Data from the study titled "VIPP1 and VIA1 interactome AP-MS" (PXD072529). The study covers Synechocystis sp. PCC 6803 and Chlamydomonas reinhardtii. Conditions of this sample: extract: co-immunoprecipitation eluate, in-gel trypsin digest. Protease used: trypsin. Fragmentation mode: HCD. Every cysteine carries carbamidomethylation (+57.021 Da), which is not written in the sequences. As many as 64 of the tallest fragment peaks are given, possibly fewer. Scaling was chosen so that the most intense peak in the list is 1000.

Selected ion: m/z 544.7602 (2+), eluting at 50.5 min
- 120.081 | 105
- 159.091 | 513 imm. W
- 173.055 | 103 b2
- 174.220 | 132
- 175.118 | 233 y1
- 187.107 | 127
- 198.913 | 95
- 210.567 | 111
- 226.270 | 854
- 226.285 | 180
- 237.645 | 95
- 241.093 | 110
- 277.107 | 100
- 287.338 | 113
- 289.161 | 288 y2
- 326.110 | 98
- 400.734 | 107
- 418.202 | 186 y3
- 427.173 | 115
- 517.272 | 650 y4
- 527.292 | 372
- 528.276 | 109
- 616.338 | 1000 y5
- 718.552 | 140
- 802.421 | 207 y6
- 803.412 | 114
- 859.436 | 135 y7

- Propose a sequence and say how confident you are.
  GDGGWVVENR (confidence 99%)

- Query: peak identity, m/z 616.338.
  Identity of m/z 616.338: y5 - the last 5 residues (VVENR), charge 1+.

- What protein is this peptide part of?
  C2 domain-containing protein (CHLRE_10g450850v5, A0A2K3DB58, Chlamydomonas reinhardtii), residues 623 to 632.

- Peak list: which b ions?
  b2.

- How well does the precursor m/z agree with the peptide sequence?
  Error in ppm: +1.1 (calculated m/z 544.7596).